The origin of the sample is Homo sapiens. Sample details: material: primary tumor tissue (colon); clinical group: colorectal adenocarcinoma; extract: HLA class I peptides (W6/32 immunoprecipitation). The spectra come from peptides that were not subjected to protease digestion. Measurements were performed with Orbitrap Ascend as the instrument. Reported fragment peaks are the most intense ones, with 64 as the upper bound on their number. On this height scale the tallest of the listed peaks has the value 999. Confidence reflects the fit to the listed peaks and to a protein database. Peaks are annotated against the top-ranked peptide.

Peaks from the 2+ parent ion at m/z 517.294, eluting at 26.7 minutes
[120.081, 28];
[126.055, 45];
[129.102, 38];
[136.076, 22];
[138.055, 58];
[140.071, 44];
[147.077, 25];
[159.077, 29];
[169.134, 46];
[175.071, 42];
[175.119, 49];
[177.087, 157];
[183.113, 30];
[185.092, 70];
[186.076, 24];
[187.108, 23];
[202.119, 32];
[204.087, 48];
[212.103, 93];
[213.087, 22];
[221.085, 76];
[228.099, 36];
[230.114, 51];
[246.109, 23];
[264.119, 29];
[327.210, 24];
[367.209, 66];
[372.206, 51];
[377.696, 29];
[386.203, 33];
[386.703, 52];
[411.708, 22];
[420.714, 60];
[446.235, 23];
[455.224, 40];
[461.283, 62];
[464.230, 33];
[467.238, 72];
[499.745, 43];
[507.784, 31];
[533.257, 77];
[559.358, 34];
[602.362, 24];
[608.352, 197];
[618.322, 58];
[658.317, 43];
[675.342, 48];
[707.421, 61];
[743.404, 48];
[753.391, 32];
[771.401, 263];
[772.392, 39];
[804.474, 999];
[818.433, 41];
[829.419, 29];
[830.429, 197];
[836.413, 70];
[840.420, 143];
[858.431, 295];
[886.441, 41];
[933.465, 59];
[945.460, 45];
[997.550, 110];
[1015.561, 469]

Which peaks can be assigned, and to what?
804.474 -> y7; 771.401 -> b7-NH3; 608.352 -> y5; 212.103 -> b2-H2O; 461.283 -> y4; 707.421 -> y6; 230.114 -> b2; 175.119 -> y1; 386.203 -> b7-NH3++; 202.119 -> a2; 120.081 -> imm F; 213.087 -> b2-NH3

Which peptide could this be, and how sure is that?
1. QTPVFSKAR [99%]

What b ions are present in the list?
b2.

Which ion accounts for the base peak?
The m/z 804.474 peak is y7, meaning the last 7 residues (PVFSKAR), charge 1+.

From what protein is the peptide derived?
Large ribosomal subunit protein uL5 (RPL11, P62913), residues 46 to 54.

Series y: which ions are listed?
y1, y4, y5, y6 and y7.